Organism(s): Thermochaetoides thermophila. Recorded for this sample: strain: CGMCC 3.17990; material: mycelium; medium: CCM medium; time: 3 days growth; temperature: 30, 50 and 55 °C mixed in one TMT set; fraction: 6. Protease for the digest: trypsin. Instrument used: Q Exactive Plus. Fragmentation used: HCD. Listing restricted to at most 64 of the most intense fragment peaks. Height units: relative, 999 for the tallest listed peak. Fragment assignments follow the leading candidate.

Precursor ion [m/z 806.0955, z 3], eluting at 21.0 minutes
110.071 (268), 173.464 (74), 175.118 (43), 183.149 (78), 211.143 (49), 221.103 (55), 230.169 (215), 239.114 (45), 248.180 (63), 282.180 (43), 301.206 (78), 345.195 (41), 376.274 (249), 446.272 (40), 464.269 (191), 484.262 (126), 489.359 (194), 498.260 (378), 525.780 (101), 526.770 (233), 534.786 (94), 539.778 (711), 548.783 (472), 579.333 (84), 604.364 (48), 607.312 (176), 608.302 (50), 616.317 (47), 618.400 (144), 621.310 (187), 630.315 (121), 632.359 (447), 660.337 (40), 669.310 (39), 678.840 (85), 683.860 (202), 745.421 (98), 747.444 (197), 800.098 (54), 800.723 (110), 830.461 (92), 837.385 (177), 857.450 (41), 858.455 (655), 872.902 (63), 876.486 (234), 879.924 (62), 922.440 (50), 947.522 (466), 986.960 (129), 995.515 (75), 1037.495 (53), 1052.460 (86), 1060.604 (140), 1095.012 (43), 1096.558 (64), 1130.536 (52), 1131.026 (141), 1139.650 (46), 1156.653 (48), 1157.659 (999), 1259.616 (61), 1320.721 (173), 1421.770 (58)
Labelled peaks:
y1: 376.274
y2: 489.359
y3: 618.400
y4: 747.444
y5: 876.486
y6: 947.522
y7: 1060.604
y8: 1157.659
y8^2+: 579.333
y9: 1320.721
y10: 1421.770
b1: 301.206
b2: 464.269
b4: 632.359
b6: 858.455
b7: 995.515
b7^2+: 498.260
b8: 1096.558
b8^2+: 548.783
b9: 1259.616
b9^2+: 630.315
b10^2+: 678.840
y8-18: 1139.650
b8-18^2+: 539.778
b9-18^2+: 621.310
a4: 604.364
a6: 830.461
precursor-18^3+: 800.098
internal-PI-28: 183.149
internal-PI: 211.143
internal-HT-18: 221.103
internal-HT: 239.114
internal-PIA: 282.180
internal-PIAEEE: 669.310
immonium H: 110.071
intact tag: 230.169
Peptide: [TMT6plex]-AYPAPEHTYPIAEEELK[TMT6plex] (prob. 0.99)
Formula: C106[13C]8H172N22[15N]2O33
Calculated mass: 2415.2728 Da
Mass error: -3.4 ppm
Intensity explained: 75%
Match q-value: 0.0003
Precursor neutral mass: 2415.265 Da